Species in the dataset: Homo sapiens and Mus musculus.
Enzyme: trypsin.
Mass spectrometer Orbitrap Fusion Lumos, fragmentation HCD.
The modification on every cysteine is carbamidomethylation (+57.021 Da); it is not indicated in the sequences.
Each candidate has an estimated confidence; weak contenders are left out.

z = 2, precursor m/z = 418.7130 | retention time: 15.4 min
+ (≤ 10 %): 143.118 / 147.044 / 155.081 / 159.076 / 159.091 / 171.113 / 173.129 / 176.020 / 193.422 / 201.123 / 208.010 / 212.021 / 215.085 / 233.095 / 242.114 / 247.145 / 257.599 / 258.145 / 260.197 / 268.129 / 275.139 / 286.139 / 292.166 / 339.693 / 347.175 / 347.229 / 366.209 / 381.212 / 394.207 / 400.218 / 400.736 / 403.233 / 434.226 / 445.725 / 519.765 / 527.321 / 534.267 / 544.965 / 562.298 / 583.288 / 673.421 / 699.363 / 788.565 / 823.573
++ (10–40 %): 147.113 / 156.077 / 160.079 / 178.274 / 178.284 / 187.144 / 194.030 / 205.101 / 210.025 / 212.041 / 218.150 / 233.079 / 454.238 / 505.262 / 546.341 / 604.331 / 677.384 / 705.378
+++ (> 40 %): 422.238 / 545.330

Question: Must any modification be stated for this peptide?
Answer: No, there is none to report.

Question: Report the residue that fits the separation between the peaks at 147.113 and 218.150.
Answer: The gap comes to 71.037. The residue that fits is alanine (A), residue mass 71.037.

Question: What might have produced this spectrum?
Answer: MTVASEAK - very high

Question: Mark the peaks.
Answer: 147.113 y1 | 218.150 y2 | 434.226 y4 | 505.262 y5 | 604.331 y6 | 705.378 y7 | 233.095 b2 | 201.123 y2-NH3 | 215.085 b2-H2O | 205.101 a2

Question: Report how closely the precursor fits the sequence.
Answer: The calculated m/z is 418.7128, so the error is +0.6 ppm.